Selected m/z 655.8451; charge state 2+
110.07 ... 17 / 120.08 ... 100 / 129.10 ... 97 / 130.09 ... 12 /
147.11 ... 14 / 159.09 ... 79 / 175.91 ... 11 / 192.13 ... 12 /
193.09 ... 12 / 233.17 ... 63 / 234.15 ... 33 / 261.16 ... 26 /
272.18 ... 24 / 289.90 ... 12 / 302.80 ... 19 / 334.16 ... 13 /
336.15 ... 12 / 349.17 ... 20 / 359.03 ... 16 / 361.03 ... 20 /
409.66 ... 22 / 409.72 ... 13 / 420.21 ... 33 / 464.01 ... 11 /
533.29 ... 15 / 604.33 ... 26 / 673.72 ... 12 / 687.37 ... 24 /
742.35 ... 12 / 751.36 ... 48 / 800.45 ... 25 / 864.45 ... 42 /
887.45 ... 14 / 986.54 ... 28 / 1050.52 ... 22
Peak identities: 120.08 [Imm-F]; 129.10 [y1-H2O]; 130.09 [y1-NH3]; 147.11 [y1]; 159.09 [Imm-W]; 233.17 [a2]; 234.15 [y2]; 261.16 [b2]; 334.16 [int FW]; 349.17 [y3]; 420.21 [y4]; 533.29 [y5]; 604.33 [y6]; 687.37 [y7-CH4SO]; 751.36 [y7]; 800.45 [y8-CH4SO]; 864.45 [y8]; 1050.52 [y9]
Rank 1: LFWLM[+15.9949]ALADSK, 0.99
Modified residues: oxidation on M5
Calculated monoisotopic mass: 1309.6740 Da
Mass error: +1.2 ppm
Matched intensity: 72%
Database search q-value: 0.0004
Source protein: E3 ubiquitin-protein ligase MYCBP2 (Mycbp2, Q7TPH6)
Protein positions: 4394-4404
Observed mass: 1309.676 Da
Order not shown by the fragments: L1-F2

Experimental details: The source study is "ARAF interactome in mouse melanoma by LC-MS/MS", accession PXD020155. Sample: Mus musculus. The sample: strain: NRAS-mutated mouse melanoma cells; material: cultured melanoma cells; medium: HAM F-12 with 10% fetal bovine serum; extract: anti-ARAF immunoprecipitation, on-bead tryptic digest. Protein digestion was performed with trypsin. Mass spectrometer Q Exactive HF-X, fragmentation HCD.